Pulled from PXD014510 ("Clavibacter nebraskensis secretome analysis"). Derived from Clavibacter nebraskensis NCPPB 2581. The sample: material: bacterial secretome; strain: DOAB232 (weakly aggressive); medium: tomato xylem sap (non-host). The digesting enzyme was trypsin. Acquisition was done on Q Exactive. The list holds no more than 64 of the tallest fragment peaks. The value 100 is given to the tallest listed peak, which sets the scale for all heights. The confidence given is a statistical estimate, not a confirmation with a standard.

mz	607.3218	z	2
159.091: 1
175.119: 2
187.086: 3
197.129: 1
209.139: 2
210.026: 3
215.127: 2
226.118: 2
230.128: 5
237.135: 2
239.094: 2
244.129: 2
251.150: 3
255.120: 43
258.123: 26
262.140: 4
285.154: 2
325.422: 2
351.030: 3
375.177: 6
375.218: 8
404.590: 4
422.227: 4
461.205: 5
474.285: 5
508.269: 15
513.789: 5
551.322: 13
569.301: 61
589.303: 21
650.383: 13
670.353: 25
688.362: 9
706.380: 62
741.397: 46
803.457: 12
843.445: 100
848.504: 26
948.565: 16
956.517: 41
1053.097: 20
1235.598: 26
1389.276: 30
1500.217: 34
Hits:
1) AWIHVPTFDK [toss-up, 55%]
2) other [toss-up, 45%]
Annotation:
- Imm-W, 159.091
- int(VP), 197.129
- int(HV-28), 209.139
- a2, 230.128
- int(HV), 237.135
- y2-18, 244.129
- int(IH), 251.150
- b2, 258.123
- y2, 262.140
- y7^2, 422.227
- int(PTFD), 461.205
- b4, 508.269
- y5-18, 589.303
- y6-18, 688.362
- y6, 706.380
- y7, 843.445
- y8, 956.517